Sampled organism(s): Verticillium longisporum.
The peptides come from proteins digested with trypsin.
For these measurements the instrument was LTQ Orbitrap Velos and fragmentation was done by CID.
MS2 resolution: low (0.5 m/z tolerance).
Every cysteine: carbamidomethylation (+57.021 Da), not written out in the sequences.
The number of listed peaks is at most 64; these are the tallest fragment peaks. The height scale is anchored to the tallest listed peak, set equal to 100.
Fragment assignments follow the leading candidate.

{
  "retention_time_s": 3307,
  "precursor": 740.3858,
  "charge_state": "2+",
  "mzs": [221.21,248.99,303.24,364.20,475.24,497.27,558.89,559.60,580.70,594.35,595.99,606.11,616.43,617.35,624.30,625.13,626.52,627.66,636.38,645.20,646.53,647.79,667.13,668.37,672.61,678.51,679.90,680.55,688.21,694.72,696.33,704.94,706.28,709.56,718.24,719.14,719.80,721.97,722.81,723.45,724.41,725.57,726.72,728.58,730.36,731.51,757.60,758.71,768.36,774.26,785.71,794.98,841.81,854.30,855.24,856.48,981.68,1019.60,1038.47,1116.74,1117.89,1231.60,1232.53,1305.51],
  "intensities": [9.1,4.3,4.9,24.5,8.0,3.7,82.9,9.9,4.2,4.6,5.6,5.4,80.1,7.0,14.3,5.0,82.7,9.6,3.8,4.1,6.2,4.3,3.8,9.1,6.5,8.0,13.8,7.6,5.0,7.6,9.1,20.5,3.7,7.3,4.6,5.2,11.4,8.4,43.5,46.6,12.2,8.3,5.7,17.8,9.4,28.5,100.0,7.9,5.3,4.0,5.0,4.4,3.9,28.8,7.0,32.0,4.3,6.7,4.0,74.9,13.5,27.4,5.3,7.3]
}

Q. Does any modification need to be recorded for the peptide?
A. No modification to report.

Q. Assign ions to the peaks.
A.
303.24	y2 +QR
626.52	y5 +PLL
757.60	y6 +M
856.48	y7 +V
1019.60	y8 +Y
1116.74	y9 +P
558.89	y9++
1231.60	y10 +D
616.43	y10++
248.99	b2 +TF
364.20	b3 +D
624.30	b5 +PY
723.45	b6 +V
854.30	b7 +M
1305.51	b11
221.21	a2
731.51	precursor-H2O++
625.13	b5 13C
627.66	y5 13C
724.41	b6 13C
758.71	y6 13C
855.24	b7 13C
1117.89	y9 13C
1232.53	y10 13C

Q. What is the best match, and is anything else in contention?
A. TFDPYVMPLLQR - high, 99%

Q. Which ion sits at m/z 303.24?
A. m/z 303.24, ion y2, the last 2 residues (QR), charge 1+.

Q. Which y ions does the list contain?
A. y2, y5, y6, y7, y8, y9 and y10.

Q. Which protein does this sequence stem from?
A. ABM domain-containing protein (HYQ45_014031, A0A8I3AM71), residues 76 to 87 (other genes whose proteins hold it: 1).

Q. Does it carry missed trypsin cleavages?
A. No missed sites.